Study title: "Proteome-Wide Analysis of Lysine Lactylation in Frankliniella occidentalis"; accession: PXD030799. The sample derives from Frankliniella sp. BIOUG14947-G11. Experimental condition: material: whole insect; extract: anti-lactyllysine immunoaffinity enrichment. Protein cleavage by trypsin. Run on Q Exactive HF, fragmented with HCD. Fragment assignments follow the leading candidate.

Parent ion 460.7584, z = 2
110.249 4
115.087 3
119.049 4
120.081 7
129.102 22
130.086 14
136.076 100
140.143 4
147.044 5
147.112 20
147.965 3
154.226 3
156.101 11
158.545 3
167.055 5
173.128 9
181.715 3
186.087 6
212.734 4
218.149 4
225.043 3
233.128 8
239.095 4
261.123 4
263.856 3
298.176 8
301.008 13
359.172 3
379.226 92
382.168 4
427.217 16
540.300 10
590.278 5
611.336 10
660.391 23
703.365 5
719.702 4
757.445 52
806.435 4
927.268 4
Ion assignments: 147.112 y1; 218.149 y2; 660.391 y5; 757.445 y6; 379.226 y6++; 261.123 b2; 590.278 b4; 703.365 b5; 129.102 y1-H2O; 130.086 y1-NH3; 233.128 a2; 298.176 internal PK(+72.02); 427.217 internal PK(+72.02)E; 540.300 internal PK(+72.02)EL; 611.336 internal PK(+72.02)ELA; 136.076 immonium Y
Potential peptides:
1. YPK(+72.02)ELAK (probable, 85%)
Molecular formula: C43H69N9O13; Calculated monoisotopic mass: 919.5015 Da; Error: +0.8 ppm; Share of listed intensity explained: 77%; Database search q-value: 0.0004; Protein: Elongation factor 1-gamma (LOC113205514, A0A6J1S7G2); Order not shown by the fragments: K3-E4